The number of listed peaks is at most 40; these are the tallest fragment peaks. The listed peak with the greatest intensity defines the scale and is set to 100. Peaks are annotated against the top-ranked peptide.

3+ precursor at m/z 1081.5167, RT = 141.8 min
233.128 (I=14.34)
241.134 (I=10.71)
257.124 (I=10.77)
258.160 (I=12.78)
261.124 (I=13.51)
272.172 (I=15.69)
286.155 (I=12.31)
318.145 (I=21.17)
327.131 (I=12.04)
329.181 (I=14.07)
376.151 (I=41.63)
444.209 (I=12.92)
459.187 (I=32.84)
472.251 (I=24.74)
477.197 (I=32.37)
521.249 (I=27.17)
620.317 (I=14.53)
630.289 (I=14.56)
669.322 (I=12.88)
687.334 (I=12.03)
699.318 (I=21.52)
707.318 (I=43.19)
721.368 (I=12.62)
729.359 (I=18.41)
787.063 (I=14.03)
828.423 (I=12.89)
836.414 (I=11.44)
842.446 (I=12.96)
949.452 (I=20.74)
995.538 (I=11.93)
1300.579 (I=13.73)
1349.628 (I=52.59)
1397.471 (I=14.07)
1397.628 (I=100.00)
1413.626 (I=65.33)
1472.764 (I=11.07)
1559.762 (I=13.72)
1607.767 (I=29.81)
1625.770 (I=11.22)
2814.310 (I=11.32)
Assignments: 258.160 -> a2; 261.124 -> y4^2; 286.155 -> b2; 318.145 -> internal PGY; 329.181 -> internal TQV; 376.151 -> internal PYD; 444.209 -> internal VDTQ; 477.197 -> internal PYDT; 521.249 -> y4; 620.317 -> y5; 630.289 -> b5; 687.334 -> internal PYDTPI; 699.318 -> y12^2; 721.368 -> y6; 729.359 -> b6; 828.423 -> b7; 949.452 -> y8; 1300.579 -> y11; 1397.628 -> y12; 1607.767 -> y14
Peptide call: WVDTQVVLAM[+15.9949]PYDTPIPGYMNNTVNTMR
Confidence in the match: 90%
Modified residues: oxidation on M10
Calculated monoisotopic mass: 3241.5246 Da
Precursor error: +1.1 ppm
Intensity explained: 53%
Bond coverage: 11 of 27
Protein: Alpha-1,4 glucan phosphorylase (pygl, A0A8C4IMS3)
Location: 255-282
Species: Dicentrarchus labrax
Precursor neutral mass: 3241.528 Da
Stretches of unproven order: W1-V2, D3-Q5, L8-T14, P15-I16, G18-M20, N25-R28

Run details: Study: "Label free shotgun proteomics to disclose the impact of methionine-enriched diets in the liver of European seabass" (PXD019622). Source species: Dicentrarchus labrax. The sample: material: liver; time: 85 days of feeding. Protease: trypsin. Instrument used: Q Exactive.